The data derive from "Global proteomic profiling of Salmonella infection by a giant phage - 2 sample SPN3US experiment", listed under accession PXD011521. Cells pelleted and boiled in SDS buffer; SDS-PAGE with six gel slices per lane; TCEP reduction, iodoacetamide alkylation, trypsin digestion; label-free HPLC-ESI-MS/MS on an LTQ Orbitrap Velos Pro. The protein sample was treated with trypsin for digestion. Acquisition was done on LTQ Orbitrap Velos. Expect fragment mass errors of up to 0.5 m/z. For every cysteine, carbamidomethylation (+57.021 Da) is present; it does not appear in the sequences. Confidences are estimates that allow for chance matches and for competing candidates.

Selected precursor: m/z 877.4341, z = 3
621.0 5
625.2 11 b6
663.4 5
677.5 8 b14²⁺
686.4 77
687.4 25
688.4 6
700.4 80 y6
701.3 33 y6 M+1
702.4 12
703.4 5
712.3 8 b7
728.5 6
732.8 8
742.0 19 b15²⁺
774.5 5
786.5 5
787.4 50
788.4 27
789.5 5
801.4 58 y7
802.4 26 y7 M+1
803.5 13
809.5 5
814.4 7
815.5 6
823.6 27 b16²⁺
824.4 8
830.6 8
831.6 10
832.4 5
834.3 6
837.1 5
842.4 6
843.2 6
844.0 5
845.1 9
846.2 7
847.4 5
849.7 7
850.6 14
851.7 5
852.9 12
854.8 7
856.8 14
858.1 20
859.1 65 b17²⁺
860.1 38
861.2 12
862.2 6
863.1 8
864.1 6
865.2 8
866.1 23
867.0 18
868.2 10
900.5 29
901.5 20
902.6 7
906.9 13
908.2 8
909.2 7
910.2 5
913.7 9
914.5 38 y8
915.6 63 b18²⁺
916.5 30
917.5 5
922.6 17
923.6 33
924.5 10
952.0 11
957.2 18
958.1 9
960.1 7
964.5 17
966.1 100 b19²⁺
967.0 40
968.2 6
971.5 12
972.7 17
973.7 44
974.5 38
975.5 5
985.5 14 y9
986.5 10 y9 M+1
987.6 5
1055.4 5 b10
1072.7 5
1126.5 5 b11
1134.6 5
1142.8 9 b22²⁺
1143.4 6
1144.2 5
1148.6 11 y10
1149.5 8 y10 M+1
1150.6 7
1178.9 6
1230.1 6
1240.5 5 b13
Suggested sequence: DHDTGVSPVFAGGIEYAITPE(+14.02)IATR 0.80; something else 0.20
Neutral mass: 2629.280 Da